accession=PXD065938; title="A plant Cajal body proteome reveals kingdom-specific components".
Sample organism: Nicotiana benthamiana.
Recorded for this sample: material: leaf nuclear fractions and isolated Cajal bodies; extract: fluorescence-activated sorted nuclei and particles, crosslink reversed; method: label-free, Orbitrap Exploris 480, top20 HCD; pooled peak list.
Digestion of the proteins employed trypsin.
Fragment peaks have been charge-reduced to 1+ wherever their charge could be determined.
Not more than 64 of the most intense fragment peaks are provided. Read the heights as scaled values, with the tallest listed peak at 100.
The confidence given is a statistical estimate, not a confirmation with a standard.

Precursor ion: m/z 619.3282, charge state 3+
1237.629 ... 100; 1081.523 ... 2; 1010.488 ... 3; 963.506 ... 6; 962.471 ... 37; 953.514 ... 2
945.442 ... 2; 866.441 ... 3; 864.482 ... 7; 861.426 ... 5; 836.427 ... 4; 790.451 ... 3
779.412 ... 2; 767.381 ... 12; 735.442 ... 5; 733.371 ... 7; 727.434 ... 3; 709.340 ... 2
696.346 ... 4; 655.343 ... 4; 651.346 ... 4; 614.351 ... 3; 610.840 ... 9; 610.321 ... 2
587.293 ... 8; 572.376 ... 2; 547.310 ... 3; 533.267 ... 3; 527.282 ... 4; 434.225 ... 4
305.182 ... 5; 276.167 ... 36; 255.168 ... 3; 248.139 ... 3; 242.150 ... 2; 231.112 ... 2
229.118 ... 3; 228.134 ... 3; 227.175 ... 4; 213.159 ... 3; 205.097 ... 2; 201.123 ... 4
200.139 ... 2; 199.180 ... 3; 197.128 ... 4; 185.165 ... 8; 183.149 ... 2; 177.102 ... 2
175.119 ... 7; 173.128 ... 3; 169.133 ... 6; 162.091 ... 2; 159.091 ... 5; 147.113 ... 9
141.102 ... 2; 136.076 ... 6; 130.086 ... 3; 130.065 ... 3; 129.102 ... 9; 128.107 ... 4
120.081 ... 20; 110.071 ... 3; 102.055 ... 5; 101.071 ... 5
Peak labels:
ion	m/z
y1+ +K	147.113
y3+ +TG	305.182
y4+ +E	434.225
y5+ +L	547.310
y7+ +DA	733.371
y8+ +Q	861.426
b2+ +LV	213.159
b5+ +ENA	527.282
b6+ +Q	655.343
y1-H2O+	129.102
y1-NH3+	130.086
a2+	185.165
imm(Q)	101.071
imm(E)	102.055
ID: LVENAQINLQDALETGK
ID confidence: 90%
Mods: none | Share of listed intensity explained: 16% | Bond coverage: 9 of 16 | Measured neutral mass: 1854.963 Da